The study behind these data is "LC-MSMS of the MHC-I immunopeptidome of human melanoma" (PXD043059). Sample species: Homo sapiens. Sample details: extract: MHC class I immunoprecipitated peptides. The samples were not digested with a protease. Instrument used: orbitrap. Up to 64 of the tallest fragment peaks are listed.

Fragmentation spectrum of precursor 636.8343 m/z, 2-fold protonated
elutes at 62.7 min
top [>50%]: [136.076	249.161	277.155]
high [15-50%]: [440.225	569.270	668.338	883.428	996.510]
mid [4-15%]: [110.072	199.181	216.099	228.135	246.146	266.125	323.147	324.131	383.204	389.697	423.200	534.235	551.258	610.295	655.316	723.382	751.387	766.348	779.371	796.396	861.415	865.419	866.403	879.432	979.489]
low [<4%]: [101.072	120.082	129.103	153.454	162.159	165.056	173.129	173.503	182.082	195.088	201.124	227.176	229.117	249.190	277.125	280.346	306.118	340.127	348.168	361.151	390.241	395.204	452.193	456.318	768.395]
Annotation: {"y2": 246.146, "y3": 383.204, "y4": 440.225, "y5": 569.270, "y6": 668.338, "y7": 796.396, "y8": 883.428, "y9": 996.510, "b2": 277.155, "b3": 390.241, "y2-H2O": 228.135, "y2-NH3": 229.117, "y4-NH3": 423.200, "y5-H2O": 551.258, "y7-NH3": 779.371, "y7-H2O++": 389.697, "y8-H2O": 865.419, "y8-NH3": 866.403, "y9-NH3": 979.489, "a2": 249.161, "internal IS-CO": 173.129, "internal GH": 195.088, "internal LI-CO": 199.181, "internal IS": 201.124, "internal SQ": 216.099, "internal LI": 227.176, "internal HQ": 266.125, "internal EGH-H2O": 306.118, "internal GHQ": 323.147, "internal EGH": 324.131, "internal EGHQ": 452.193, "imm. Q": 101.072, "imm. H": 110.072, "imm. Y": 136.076}
Rank 1: YLISQVEGHQV, firm, 99%
Mods: none
Elemental formula: C57H89N15O18
Theoretical neutral mass: 1271.6510 Da
Error: +2.4 ppm
Intensity explained: 84%
Backbone bonds with an ion: 8 of 10
Taxon: Homo sapiens
Neutral mass: 1271.654 Da
Residues the ladder does not order: Y1-L2, Q10-V11